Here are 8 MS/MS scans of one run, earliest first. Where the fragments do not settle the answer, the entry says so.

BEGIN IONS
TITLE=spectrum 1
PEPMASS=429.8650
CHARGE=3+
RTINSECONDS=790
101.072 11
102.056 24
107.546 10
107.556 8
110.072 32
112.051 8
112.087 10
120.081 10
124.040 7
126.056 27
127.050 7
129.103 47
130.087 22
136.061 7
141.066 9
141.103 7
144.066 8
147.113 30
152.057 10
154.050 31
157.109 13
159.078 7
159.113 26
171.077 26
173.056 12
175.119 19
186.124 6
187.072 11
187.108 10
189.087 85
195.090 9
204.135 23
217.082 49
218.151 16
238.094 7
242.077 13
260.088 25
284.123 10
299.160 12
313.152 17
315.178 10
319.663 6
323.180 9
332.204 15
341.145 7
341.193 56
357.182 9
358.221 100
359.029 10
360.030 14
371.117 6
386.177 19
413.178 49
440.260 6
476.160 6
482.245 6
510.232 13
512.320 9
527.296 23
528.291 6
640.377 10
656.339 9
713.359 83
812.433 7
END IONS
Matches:
#1 SEGDSVGESVHGK, 99%
Mods: none | Matched intensity: 48% | Protein: Protein RER1 (RER1, O15258) | Residues: 2-14
Fragment matches:
y1	147.113
y2	204.135
y3	341.193
y4	440.260
y5	527.296
y6	656.339
y7	713.359
y7++	357.182
y8	812.433
b2	217.082
b5	476.160
y1-H2O	129.103
y1-NH3	130.087
y2-H2O	186.124
y2-NH3	187.108
y3-H2O	323.180
y6-H2O++	319.663
b4-H2O	371.117
a2	189.087
internal GDS-H2O	242.077
internal GDS	260.088
immonium E	102.056
immonium H	110.072

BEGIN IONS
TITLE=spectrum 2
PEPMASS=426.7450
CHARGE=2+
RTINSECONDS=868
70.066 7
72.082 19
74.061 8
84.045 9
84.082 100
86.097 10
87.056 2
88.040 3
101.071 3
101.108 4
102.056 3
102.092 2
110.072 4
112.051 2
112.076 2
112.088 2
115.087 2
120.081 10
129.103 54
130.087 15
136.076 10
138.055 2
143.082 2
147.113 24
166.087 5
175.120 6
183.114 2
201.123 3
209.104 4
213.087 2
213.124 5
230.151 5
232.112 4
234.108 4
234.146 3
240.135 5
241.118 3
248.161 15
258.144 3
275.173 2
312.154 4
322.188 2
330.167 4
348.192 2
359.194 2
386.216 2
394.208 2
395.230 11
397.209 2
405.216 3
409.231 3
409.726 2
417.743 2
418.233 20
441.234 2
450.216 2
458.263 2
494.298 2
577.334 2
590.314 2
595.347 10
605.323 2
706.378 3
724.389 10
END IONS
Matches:
#1 KETVFTK, 99%
Mods: none | Matched intensity: 76% | Protein: Small ribosomal subunit protein uS5 (RPS2, P15880) | Residues: 257-263
Fragment matches:
y1	147.113
y2	248.161
y3	395.230
y4	494.298
y5	595.347
y6	724.389
b2	258.144
b3	359.194
b4	458.263
b6	706.378
y1-H2O	129.103
y1-NH3	130.087
y5-H2O	577.334
b2-H2O	240.135
b2-NH3	241.118
b4-NH3	441.234
a1	101.108
a2	230.151
precursor-H2O++	417.743
precursor-NH3++	418.233
internal ETV-H2O	312.154
internal ETV	330.167
internal TVF	348.192
immonium V	72.082
immonium T	74.061
immonium E-H2O	84.045
immonium K-NH3	84.082
immonium E	102.056
immonium F	120.081

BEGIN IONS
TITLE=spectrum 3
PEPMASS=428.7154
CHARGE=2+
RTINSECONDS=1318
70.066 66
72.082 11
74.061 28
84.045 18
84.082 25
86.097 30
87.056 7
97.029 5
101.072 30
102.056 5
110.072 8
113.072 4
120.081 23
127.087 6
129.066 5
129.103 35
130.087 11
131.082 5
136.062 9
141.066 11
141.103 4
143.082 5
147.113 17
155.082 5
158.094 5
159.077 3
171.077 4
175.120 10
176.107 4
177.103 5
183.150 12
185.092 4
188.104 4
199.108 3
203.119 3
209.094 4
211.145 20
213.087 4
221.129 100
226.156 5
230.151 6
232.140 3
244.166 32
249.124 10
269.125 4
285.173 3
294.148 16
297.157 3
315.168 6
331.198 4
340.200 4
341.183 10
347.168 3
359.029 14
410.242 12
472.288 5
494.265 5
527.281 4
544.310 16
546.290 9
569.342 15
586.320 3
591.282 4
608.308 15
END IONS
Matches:
#1 TFNSIM[Oxidation]K, 60%
Fragment matches:
y1	147.113
y2	294.148
y4	494.265
y5	608.308
b2	249.124
y1-H2O	129.103
y1-NH3	130.087
y2-CH4SO	230.151
y5-CH4SO	544.310
y5-NH3	591.282
a1	74.061
a2	221.129
internal NSI-H2O	297.157
internal NSI	315.168
immonium K-NH3	84.082
immonium L/I	86.097
immonium N	87.056
immonium F	120.081

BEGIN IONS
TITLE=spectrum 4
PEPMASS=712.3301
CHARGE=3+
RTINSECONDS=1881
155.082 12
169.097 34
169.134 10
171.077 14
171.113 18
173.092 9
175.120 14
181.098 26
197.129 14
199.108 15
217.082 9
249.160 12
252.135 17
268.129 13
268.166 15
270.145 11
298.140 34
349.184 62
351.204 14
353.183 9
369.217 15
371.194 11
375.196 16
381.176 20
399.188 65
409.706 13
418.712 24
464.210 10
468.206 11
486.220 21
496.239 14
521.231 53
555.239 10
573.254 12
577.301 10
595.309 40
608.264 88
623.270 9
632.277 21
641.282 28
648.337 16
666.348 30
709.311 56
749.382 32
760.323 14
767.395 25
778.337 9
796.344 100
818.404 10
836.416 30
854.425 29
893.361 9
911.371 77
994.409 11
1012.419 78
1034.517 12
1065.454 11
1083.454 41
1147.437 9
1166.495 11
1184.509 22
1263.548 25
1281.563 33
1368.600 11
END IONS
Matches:
#1 PAETPVATSPTATDSTSGDSSR, 99%
Mods: none | Matched intensity: 86% | Protein: UV excision repair protein RAD23 homolog B (RAD23B, P54727) | Residues: 152-173
Fragment matches:
y1	175.120
y3	349.184
y4	464.210
y5	521.231
y6	608.264
y7	709.311
y8	796.344
y9	911.371
y10	1012.419
y11	1083.454
y12	1184.509
y13	1281.563
y13++	641.282
y14	1368.600
b2	169.097
b3	298.140
b4	399.188
b5	496.239
b6	595.309
b7	666.348
b8	767.395
b9	854.425
y8-H2O	778.337
y9-H2O	893.361
y10-H2O	994.409
y11-H2O	1065.454
y12-H2O	1166.495
y13-H2O	1263.548
y13-H2O++	632.277
b4-H2O	381.176
b6-H2O	577.301
b7-H2O	648.337
b8-H2O	749.382
b9-H2O	836.416
b11-H2O	1034.517
a3	270.145
a4	371.194
internal AT-H2O	155.082
internal PV-CO	169.134
internal VA	171.113
internal AT	173.092
internal TP-H2O	181.098
internal PV	197.129
internal TP	199.108
internal TD	217.082
internal PVA	268.166
internal PTATD	486.220
internal PTATDS	573.254

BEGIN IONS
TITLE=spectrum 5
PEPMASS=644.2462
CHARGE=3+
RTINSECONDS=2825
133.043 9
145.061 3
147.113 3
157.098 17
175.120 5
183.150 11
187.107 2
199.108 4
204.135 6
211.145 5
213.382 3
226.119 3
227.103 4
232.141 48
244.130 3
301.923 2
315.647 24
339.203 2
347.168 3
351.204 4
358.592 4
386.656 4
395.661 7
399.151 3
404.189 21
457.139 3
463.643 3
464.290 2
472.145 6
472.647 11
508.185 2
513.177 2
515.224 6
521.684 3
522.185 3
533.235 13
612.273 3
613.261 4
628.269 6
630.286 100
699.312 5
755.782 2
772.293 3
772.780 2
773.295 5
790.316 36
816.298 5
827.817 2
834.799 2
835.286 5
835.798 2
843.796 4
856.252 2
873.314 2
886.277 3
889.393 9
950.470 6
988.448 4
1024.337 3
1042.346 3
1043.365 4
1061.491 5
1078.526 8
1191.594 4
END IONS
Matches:
#1 GVSGSC[Carbamidomethyl]NIDVVC[Carbamidomethyl]PEGDGR with an iron(III) ion in place of three protons (+52.911 Da) (unlocalised), 90%
Protein: Protease 1 (P15636) | Residues: 206-223
Fragment matches:
y1	175.120
y2	232.141
y3	347.168
y4	404.189
y5	533.235
y6	630.286
y6++	315.647
y7	790.316
y7++	395.661
y8	889.393
y9	988.448
b2	157.098
b3	244.130
b10	1042.346
y5-H2O	515.224
y6-H2O	612.273
y6-NH3	613.261
y7-NH3	773.295
y7-H2O++	386.656
y15-NH3++	835.798
b3-H2O	226.119
b10-H2O	1024.337
internal SG	145.061
internal VS	187.107
internal PE-CO	199.108
internal PE	227.103
internal PEGD	399.151
immonium C(cam)	133.043

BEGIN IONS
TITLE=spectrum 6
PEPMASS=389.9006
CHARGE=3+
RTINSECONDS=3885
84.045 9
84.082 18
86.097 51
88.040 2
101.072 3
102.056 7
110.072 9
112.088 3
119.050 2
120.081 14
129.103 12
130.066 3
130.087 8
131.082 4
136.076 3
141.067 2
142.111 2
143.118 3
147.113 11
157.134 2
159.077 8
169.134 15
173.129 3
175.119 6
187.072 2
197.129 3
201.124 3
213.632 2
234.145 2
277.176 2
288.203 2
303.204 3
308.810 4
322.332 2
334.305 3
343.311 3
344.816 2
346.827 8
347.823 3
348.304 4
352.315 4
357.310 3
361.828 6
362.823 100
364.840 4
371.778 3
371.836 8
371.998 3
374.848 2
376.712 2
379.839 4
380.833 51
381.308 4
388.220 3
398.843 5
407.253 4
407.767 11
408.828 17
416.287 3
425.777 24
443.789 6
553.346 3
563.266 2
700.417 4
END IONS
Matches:
#1 PVSALFHIGVK, 85%
Mods: none | Matched intensity: 31% | Protein: Inositol polyphosphate 5-phosphatase OCRL (OCRL, Q01968) | Residues: 526-536
Fragment matches:
y1	147.113
y3	303.204
y4	416.287
y5	553.346
y5++	277.176
y6	700.417
y7++	407.253
b2	197.129
b7++	376.712
y1-H2O	129.103
y1-NH3	130.087
a2	169.134
immonium K-NH3	84.082
immonium L/I	86.097
immonium H	110.072
immonium F	120.081

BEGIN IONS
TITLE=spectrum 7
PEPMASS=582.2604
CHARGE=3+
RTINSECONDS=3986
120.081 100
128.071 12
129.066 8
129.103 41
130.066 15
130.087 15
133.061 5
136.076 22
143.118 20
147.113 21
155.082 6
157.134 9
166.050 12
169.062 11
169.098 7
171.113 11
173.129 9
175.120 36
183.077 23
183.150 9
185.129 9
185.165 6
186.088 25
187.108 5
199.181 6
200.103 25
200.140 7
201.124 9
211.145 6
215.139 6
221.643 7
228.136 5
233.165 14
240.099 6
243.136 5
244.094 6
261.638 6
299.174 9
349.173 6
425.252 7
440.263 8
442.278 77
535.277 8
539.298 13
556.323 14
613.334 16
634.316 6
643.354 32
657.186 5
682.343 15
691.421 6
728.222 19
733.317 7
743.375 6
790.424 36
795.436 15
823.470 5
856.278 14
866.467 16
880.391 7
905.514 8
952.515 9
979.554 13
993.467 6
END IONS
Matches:
#1 AQQEFAAGVFSNPAVR with an iron(III) ion in place of three protons (+52.911 Da); the site is not settled, 90%
Protein: Secretory carrier-associated membrane protein 3 (SCAMP3, O14828) | Residues: 314-329
Fragment matches:
y1	175.120
y4	442.278
y4++	221.643
y5	556.323
y6	643.354
y7	790.424
b2	200.103
b5	657.186
b6	728.222
b8	856.278
y4-NH3	425.252
y5-NH3	539.298
b2-NH3	183.077
internal AG	129.066
internal AV-CO	143.118
internal PA	169.098
internal AV	171.113
internal AGV	228.136
internal AAGV	299.174
immonium F	120.081

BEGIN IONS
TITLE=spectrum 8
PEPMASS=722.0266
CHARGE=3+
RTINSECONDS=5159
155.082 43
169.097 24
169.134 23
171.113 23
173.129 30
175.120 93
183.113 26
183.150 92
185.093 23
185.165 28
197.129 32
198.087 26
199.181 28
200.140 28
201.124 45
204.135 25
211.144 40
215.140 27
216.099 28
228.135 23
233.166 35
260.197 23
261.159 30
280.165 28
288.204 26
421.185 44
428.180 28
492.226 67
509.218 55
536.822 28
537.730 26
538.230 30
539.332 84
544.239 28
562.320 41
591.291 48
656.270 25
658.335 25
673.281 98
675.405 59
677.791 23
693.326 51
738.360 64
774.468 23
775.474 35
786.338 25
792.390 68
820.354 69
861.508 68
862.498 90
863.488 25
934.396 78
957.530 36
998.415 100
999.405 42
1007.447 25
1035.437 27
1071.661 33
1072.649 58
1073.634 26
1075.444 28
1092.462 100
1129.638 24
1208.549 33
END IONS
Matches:
#1 REEEEFNTGPLSVLTQSVK isolated at M+1, 35%
Fragment matches:
y5	562.320
y6	675.405
y7	774.468
y8	861.508
y10	1071.661
b4	544.239
b5	673.281
b6	820.354
b7	934.396
b8	1035.437
b9	1092.462
b8-H2O++	509.218
b9-NH3	1075.444
b9-H2O++	537.730
b9-NH3++	538.230
b14-H2O++	792.390
a8	1007.447
y7 isotope	775.474

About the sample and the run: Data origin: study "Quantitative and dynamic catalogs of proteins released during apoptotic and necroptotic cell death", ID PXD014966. The sample derives from Homo sapiens. Sample conditions: treatment: vehicle (DMSO); time: 7 h; method: label-free. Proteins were cut into peptides with trypsin. How were the ions fragmented? By HCD.